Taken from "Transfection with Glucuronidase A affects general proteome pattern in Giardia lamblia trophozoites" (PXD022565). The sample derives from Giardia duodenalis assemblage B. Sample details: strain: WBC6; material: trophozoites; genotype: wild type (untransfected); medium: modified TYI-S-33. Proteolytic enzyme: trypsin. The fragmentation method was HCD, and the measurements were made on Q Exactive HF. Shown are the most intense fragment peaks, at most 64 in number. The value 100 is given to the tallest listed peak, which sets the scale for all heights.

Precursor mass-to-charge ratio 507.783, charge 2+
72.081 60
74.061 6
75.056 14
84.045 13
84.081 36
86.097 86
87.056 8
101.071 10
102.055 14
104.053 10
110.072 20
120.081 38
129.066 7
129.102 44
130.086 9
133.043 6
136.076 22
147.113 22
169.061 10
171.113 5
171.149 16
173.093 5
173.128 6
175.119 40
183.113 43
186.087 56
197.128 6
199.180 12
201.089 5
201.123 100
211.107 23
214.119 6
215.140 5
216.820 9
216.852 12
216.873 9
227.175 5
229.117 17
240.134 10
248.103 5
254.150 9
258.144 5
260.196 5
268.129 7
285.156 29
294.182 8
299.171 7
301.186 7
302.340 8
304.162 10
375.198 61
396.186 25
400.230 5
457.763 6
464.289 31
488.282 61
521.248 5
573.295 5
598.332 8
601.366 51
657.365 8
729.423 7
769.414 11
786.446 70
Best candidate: EVGQLLAER
Assignment confidence: 0.99
Formula: C43H75N13O15; Theoretical neutral mass: 1013.5506 Da; Bond coverage: 7 of 8
Labelled peaks:
72.081 60 imm. V
74.061 6 n/a
75.056 14 n/a
84.045 13 imm. E-H2O
84.081 36 n/a
86.097 86 imm. L/I
87.056 8 n/a
101.071 10 imm. Q
102.055 14 a1
104.053 10 n/a
110.072 20 n/a
120.081 38 n/a
129.066 7 n/a
129.102 44 n/a
130.086 9 n/a
133.043 6 n/a
136.076 22 n/a
147.113 22 n/a
169.061 10 n/a
171.113 5 n/a
171.149 16 n/a
173.093 5 n/a
173.128 6 n/a
175.119 40 y1
183.113 43 n/a
186.087 56 int. GQ
197.128 6 n/a
199.180 12 int. LL-CO
201.089 5 n/a
201.123 100 a2
211.107 23 b2-H2O
214.119 6 n/a
215.140 5 n/a
216.820 9 n/a
216.852 12 n/a
216.873 9 n/a
227.175 5 int. LL
229.117 17 b2
240.134 10 n/a
248.103 5 n/a
254.150 9 n/a
258.144 5 a3
260.196 5 n/a
268.129 7 b3-H2O
285.156 29 int. VGQ
294.182 8 n/a
299.171 7 int. GQL
301.186 7 y5^2+
302.340 8 n/a
304.162 10 y2
375.198 61 y3
396.186 25 b4-H2O
400.230 5 n/a
457.763 6 n/a
464.289 31 n/a
488.282 61 y4
521.248 5 n/a
573.295 5 n/a
598.332 8 n/a
601.366 51 y5
657.365 8 n/a
729.423 7 y6
769.414 11 y7-NH3
786.446 70 y7